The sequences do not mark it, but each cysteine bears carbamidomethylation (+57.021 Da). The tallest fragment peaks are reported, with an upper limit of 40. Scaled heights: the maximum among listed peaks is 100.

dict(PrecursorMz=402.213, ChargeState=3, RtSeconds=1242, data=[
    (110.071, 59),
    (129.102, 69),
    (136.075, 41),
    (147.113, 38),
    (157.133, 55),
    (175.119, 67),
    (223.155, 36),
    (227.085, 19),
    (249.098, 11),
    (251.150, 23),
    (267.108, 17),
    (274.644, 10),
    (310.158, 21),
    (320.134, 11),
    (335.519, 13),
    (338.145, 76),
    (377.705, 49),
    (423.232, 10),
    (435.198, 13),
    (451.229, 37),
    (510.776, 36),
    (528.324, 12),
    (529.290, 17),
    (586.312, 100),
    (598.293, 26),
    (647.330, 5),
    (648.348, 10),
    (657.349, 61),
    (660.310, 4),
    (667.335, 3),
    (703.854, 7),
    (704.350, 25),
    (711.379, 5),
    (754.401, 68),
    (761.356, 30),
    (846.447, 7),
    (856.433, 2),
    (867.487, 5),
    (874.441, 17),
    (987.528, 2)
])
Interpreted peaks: y1 175.119 | y2 529.290 | y3 586.312 | y4 657.349 | y5 754.401 | y5 2+ 377.705 | y6 867.487 | y7 3+ 335.519 | b3 338.145 | b4 451.229 | b5 2+ 274.644 | b3-H2O 320.134 | a4 423.232 | internal HI-CO 223.155 | internal EH-H2O 249.098 | internal HI 251.150 | internal EH 267.108 | imm(H) 110.071
Proposed sequence: AEHIPAGK[+226.0776]R (probable)
PTMs: biotinylation on K8 | Formula: C52H85N17O14S | Calculated mass: 1203.6183 Da | Backbone bonds with an ion: 7 of 8 | Protein match: PDZ and LIM domain protein 5 (PDLIM5, Q96HC4) | Taxon: Homo sapiens | Neutral mass: 1203.617 Da | Residues whose order the peaks leave open: A1-E2

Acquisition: Biological source: Homo sapiens. The protease here was trypsin. The fragmentation method was HCD.